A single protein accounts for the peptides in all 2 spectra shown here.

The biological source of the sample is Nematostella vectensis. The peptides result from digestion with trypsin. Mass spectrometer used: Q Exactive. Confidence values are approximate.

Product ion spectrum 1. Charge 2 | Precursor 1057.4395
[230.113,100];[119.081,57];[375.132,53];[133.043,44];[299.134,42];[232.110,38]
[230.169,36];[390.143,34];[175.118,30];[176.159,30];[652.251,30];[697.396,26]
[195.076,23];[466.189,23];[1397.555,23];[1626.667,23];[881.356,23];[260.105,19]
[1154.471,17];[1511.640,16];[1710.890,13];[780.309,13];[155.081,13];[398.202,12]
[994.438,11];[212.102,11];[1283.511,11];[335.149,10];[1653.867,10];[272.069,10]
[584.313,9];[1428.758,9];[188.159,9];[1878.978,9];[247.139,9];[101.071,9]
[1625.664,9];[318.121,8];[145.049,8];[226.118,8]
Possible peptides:
  TQC[+57.0215]VDINEC[+57.0215]LTQGEMC[+57.0215]R	99%
Peaks accounted for: imm. Q 101.07; imm. C(cam) 133.04; y1 175.12; b2-H2O 212.10; b2 230.11; y2-NH3 318.12; y2 335.15; C[+57.0215]VD internal 375.13; b3 390.14; y3 466.19; y5 652.25; y6 780.31; y7 881.36; y8 994.44; y9 1154.47; y10 1283.51; y11 1397.56; y13 1625.66

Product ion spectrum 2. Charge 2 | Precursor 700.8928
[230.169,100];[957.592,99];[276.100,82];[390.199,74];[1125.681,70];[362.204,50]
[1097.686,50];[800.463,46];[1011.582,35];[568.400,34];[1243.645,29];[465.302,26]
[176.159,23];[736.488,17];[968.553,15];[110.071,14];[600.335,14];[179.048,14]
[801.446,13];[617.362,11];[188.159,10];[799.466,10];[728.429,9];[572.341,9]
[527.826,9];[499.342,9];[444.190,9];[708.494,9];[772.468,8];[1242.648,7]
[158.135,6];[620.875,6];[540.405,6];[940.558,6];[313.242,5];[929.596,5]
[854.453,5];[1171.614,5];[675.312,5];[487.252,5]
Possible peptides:
  [+229.1629]-C[+57.0215]PLK[+229.1629]PAPC[+57.0215]	99%
Peaks accounted for: y1 179.05; tag ion 230.17; y2 276.10; a1 362.20; b1 390.20; y4 444.19; b2 487.25; b5 2+ 527.83; PLK[+229.1629] internal 568.40; a3 572.34; b3 600.34; PLK[+229.1629]PA internal 736.49; y5 801.45; a4 929.60; b4-NH3 940.56; b4 957.59; y7 1011.58; a6 1097.69; b6 1125.68

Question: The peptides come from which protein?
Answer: Uncharacterized protein (NEMVEDRAFT_v1g11770, A7SBY8).

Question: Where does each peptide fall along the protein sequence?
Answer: CPLKPAPC (41-48), TQCVDINECLTQGEMCR (262-278).

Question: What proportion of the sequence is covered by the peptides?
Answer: They cover 25 of 467 residues (5%).